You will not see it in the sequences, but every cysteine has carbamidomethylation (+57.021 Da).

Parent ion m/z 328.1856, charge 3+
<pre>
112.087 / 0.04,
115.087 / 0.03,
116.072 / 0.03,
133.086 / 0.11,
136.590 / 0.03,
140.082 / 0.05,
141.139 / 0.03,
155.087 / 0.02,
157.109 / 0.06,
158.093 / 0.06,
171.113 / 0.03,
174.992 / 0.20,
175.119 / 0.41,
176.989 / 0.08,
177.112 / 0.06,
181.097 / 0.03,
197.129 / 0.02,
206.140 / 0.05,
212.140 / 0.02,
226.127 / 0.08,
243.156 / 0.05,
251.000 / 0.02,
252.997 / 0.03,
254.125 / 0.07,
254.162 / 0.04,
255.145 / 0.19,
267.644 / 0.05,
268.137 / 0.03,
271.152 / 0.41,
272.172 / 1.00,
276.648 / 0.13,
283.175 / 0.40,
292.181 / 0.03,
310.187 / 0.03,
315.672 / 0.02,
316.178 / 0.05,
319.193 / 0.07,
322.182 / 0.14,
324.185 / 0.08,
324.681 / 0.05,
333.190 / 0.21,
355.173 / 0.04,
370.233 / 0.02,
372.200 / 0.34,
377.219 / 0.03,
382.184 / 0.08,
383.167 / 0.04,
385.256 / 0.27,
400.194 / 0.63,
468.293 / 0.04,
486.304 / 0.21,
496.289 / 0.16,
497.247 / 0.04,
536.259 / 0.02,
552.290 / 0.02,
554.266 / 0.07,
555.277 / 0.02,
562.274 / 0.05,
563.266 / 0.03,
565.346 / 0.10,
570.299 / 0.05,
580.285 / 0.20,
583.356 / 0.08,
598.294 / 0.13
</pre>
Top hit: RNEPTLPR
Confidence: 0.99
PTMs: none
Chemical formula: C41H71N15O13
Precursor mass error: -0.6 ppm
Share of listed intensity explained: 71%
Cleavages seen: 6 of 7
Source protein: Rho GTPase-activating protein 36 (ARHGAP36, Q6ZRI8)
Residues: 170-177
Taxon: Homo sapiens
Stretches of unproven order: R1-N2
Peak annotations:
ion	m/z
y1+	175.119
y2+	272.172
y2++	136.590
y3+	385.256
y4+	486.304
y5+	583.356
y5++	292.181
b2+	271.152
b3+	400.194
b4+	497.247
b5+	598.294
y1-H2O+	157.109
y1-NH3+	158.093
y2-H2O+	254.162
y2-NH3+	255.145
y4-H2O+	468.293
y5-H2O+	565.346
y5-H2O++	283.175
b2-NH3+	254.125
b3-H2O+	382.184
b3-NH3+	383.167
b5-H2O+	580.285
a2+	243.156
a3+	372.200
a5+	570.299
prec-H2O+++	322.182
Imm-R-NH3	112.087

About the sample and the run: Organism of origin: Homo sapiens. The protease here was trypsin. The data were collected using HCD fragmentation.